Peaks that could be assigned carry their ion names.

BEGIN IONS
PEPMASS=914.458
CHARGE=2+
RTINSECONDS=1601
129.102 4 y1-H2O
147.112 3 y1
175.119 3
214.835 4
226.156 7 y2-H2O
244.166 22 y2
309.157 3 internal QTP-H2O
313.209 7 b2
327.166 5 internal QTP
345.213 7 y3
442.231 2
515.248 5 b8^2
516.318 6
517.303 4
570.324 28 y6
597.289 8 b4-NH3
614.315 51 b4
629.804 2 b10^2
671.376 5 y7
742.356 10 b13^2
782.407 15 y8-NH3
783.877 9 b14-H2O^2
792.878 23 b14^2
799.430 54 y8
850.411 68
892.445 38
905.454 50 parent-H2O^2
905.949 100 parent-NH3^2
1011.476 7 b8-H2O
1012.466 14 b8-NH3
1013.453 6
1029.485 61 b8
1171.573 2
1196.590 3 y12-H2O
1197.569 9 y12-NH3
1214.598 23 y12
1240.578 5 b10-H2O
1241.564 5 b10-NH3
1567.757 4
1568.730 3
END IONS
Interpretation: RRWDQTADQTPGATPK
Assignment confidence: almost certain
Formula: C77H122N26O26; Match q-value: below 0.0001; Species: Mus musculus; Observed mass: 1826.901 Da; Residues whose order the peaks leave open: W3-D4, Q5-D8, P11-A13

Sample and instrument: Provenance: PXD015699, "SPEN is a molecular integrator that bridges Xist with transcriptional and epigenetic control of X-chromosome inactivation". Sample: Mus musculus. The sample: material: nuclear extract; extract: GFP-trap immunoprecipitate. Protein digestion was performed with trypsin. Spectra were recorded on Q Exactive HF-X using HCD fragmentation.